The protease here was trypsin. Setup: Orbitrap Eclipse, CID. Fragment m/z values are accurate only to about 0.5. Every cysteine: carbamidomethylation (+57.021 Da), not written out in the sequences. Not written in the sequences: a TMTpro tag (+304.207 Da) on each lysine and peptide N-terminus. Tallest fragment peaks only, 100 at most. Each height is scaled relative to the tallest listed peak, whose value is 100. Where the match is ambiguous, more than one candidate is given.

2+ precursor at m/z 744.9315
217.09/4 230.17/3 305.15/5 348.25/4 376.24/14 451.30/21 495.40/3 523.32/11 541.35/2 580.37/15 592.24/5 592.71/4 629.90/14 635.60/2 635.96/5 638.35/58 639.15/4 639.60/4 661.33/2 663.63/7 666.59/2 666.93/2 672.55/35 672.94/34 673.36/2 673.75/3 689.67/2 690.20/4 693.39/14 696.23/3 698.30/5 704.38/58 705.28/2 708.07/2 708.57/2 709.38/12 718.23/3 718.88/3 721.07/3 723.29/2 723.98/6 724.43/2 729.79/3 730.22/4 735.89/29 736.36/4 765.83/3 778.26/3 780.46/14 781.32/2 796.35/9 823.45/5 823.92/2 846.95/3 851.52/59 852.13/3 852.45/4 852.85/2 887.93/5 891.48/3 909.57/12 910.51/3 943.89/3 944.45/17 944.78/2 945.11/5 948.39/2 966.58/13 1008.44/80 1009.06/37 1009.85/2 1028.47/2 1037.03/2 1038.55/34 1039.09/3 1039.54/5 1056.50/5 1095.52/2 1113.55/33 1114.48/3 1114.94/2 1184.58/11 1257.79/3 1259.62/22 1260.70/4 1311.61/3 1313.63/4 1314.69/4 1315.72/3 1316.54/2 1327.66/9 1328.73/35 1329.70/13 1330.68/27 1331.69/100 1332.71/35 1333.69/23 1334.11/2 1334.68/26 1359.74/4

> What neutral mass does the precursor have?
1487.848 Da. Working: subtract the proton mass 1.00728 from the m/z, then multiply by 2.

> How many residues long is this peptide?
Length: 8 residues.

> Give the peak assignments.
451.30: y1 +K
580.37: y2 +E
693.39: y3 +L
780.46: y4 +S
851.52: y5 +A
966.58: y6 +D
1113.55: y7 +F
376.24: b1 +A
523.32: b2 +F
638.35: b3 +D
709.38: b4 +A
796.35: b5 +S
909.57: b6 +L
1038.55: b7 +E
1095.52: y7-H2O
891.48: b6-H2O
348.25: a1
495.40: a2
735.89: p-H2O^2
639.15: b3 13C
781.32: y4 13C
910.51: b6 13C
1114.48: y7 13C

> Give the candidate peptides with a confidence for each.
AFDASLEK, probability 99%